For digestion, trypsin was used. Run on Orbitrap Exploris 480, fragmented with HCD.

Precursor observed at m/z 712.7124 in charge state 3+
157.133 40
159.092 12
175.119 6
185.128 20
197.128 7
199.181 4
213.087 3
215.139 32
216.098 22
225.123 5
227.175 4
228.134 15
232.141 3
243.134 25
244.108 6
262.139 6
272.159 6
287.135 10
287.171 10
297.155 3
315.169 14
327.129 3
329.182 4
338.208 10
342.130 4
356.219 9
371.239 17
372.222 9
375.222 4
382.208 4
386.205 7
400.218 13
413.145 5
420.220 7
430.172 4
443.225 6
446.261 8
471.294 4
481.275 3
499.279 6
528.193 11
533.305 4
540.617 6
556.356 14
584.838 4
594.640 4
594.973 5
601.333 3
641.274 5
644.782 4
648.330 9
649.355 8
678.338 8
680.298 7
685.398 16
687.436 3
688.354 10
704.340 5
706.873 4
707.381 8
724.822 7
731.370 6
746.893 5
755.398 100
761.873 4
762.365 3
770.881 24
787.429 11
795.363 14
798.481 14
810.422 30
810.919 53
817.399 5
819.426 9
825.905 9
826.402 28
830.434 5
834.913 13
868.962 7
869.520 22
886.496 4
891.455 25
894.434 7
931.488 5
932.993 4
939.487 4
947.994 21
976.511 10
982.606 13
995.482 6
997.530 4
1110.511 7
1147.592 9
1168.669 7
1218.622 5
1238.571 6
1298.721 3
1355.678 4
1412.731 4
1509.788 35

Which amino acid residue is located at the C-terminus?
Arginine [R].

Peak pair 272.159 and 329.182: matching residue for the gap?
The residue mass of glycine (G) is 57.021, which matches the gap of 57.023.

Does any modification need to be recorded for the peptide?
No, there is none to report.

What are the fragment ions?
ion	m/z
a2	157.13
y1	175.12
b2	185.13
int(PV)	197.13
int(PD)	213.09
int(SGA)	216.10
int(VQ)	228.13
b3	272.16
b4	329.18
int(PDE)	342.13
y3	371.24
a5	372.22
b5-H2O	382.21
b5	400.22
b6-H2O	481.28
int(PDEGE)	528.19
y5	556.36
y11(2+)	584.84
int(PDEGEI)	641.27
y12(2+)	649.36
y6	685.40
y13(2+)	706.87
y14-NH3(2+)	746.89
y14(2+)	755.40
y7	798.48
y15-H2O(2+)	810.42
y15-NH3(2+)	810.92
y15(2+)	819.43
y16(2+)	868.96
y8	869.52
y18(2+)	932.99
y19(2+)	976.51
y9	982.61
y11	1168.67
y13	1412.73
y14	1509.79

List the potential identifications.
ALSGAVQPDEGEIALEGKPVR
Confidence: 99%
Competing matches: none close
Likely also present: ELLLQGQHASEEDLKAIDK (3+), giving b2 243.13, y2 262.14, b3 356.22, y3 375.22, y4 446.26, y6 687.44, y11 1218.62, y12 1355.68